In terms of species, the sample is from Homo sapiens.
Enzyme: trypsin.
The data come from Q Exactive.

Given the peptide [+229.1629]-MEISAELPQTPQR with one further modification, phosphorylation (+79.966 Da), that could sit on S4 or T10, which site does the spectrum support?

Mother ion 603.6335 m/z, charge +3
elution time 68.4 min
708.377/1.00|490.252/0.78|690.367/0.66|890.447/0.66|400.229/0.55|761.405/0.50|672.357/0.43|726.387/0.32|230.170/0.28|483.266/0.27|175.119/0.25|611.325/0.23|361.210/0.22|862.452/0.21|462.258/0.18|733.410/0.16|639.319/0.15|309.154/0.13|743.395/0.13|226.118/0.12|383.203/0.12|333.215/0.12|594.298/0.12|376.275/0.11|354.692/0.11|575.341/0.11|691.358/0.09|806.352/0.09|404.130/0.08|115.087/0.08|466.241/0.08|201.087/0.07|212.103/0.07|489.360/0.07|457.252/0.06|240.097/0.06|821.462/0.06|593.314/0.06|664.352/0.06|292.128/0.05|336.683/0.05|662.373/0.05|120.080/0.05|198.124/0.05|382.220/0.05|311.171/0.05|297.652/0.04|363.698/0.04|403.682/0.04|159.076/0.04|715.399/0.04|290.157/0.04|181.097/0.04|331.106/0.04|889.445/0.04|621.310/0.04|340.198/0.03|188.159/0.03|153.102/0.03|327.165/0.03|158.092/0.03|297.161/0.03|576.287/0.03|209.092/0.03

Ion(s) b4 at 690.367, b5 at 761.405 and b6 at 890.447: match for T10, no match for S4. Localized to T10: [+229.1629]-MEISAELPQT[+79.9663]PQR.

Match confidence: 0.99
Interpreted peaks: 158.092 is y1-NH3, 159.076 is internal SA, 175.119 is y1, 198.124 is internal PQ-CO, 201.087 is internal AE, 226.118 is internal PQ, 230.170 is tag ion, 333.215 is a1, 354.692 is y6-H3PO4++, 361.210 is b1, 382.220 is y3-H2O, 383.203 is y3-NH3, 400.229 is y3, 403.682 is y6++, 462.258 is a2, 483.266 is y4-H3PO4, 490.252 is b2, 575.341 is a3, 611.325 is y5-H3PO4, 662.373 is a4, 672.357 is b4-H2O, 690.367 is b4, 708.377 is y6-H3PO4, 733.410 is a5, 743.395 is b5-H2O, 761.405 is b5, 806.352 is y6, 821.462 is y7-H3PO4, 862.452 is a6, 890.447 is b6